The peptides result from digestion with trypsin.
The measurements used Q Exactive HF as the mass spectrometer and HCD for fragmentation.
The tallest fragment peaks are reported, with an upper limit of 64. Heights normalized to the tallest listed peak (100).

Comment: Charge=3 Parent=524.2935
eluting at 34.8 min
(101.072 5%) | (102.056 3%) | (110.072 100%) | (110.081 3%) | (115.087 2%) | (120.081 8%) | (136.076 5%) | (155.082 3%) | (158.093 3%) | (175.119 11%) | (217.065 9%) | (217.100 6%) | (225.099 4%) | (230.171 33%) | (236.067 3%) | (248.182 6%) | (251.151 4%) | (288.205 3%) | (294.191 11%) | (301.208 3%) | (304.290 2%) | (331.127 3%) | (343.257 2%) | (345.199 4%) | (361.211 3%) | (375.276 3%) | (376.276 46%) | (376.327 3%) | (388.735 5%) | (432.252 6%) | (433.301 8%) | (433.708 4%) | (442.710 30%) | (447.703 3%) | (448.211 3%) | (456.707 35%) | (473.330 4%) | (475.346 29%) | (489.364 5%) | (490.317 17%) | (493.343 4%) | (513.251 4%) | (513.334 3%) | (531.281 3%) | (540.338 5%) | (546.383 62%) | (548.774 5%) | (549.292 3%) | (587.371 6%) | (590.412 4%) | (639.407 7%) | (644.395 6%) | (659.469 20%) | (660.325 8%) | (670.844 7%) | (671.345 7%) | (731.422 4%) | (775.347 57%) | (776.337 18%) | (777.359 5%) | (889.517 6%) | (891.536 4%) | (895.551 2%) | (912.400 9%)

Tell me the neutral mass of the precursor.
1569.859 Da [(m/z − 1.00728) × 3].

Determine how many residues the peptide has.
The peptide has 9 residues.

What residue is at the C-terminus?
Lysine (K).

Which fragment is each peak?
ion	m/z
immonium E	102.056
immonium H	110.072
whole tag	230.171
internal HL	251.151
b1+	345.199
y1+	376.276
b5-H2O++	447.703
b5++	456.707
y2+	475.346
b6++	513.251
b2+	531.281
y3+	546.383
b7++	548.774
y4+	659.469
b3+	660.325
b4+	775.347
b5+	912.400

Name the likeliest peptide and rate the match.
1. (+229.16)-DWEDHLAVK(+229.16), very high, 99%

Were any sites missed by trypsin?
There are none.

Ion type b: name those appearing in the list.
b1, b2, b3, b4, b5, b6 and b7.

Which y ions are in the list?
y1, y2, y3 and y4.

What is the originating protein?
Heat shock protein HSP 90-beta (Hsp90ab1, P34058), residues 311 to 319; it is shared, with other genes numbering 2.